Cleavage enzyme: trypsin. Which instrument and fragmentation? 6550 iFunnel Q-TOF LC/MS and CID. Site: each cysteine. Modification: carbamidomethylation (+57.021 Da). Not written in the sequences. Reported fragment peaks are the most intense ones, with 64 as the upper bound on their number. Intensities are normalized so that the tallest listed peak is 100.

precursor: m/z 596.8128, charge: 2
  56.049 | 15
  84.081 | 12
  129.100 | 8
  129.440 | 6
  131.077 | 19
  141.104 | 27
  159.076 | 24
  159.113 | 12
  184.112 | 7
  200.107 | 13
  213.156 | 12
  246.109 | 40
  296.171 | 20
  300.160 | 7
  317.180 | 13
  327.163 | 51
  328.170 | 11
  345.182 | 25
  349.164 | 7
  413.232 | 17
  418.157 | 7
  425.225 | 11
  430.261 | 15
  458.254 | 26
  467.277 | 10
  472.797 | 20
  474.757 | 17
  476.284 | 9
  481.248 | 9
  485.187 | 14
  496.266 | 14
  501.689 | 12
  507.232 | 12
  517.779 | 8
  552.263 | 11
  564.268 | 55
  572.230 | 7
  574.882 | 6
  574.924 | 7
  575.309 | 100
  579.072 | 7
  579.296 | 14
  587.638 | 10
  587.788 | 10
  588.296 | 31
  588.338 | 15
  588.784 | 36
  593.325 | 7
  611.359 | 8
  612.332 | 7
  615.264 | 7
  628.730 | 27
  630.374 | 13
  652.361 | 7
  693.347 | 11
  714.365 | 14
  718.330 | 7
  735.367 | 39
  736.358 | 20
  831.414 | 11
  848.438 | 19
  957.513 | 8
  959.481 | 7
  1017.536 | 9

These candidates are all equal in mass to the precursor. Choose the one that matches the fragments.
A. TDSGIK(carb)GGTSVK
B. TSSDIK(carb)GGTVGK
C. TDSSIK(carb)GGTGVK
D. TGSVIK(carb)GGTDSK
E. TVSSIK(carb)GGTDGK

D (TGSVIK(carb)GGTDSK).

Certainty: high
Peak labels: {"507.232": "y5", "564.268": "y6", "735.367": "y7", "848.438": "y8", "517.779": "y10^2+", "159.076": "b2", "246.109": "b3", "345.182": "b4", "458.254": "b5", "959.481": "b10", "718.330": "y7-NH3", "831.414": "y8-NH3", "1017.536": "y10-NH3", "327.163": "b4-H2O", "611.359": "b6-H2O", "612.332": "b6-NH3", "317.180": "a4", "588.296": "precursor-NH3^2+", "84.081": "imm K-NH3"}